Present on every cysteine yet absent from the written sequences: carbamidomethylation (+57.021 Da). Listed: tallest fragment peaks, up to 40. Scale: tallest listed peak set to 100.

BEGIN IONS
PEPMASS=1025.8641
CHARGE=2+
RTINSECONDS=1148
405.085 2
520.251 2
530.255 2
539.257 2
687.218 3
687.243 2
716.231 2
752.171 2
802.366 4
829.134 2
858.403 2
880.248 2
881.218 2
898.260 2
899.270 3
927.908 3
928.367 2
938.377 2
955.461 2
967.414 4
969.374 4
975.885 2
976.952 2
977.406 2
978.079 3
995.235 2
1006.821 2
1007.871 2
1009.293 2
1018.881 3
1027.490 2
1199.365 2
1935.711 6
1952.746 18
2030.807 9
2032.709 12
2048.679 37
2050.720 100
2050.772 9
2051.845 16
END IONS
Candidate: QNS(ph)DDEEQPQLS(ph)DEEK (0.60)
Observed mass: 2049.714 Da
Ion assignments: y5 = 687.218, y7 = 928.367, b7 = 898.260, b6-17 = 752.171, b7-18 = 880.248, b7-17 = 881.218, b8-17 = 1009.293, precursor = 2050.720

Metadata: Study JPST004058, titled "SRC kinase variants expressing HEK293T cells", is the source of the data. The material is from Homo sapiens. Recorded for this sample: strain: HEK293T; material: cell lysate; extract: TiO2 phosphopeptide enrichment. Digestion: trypsin.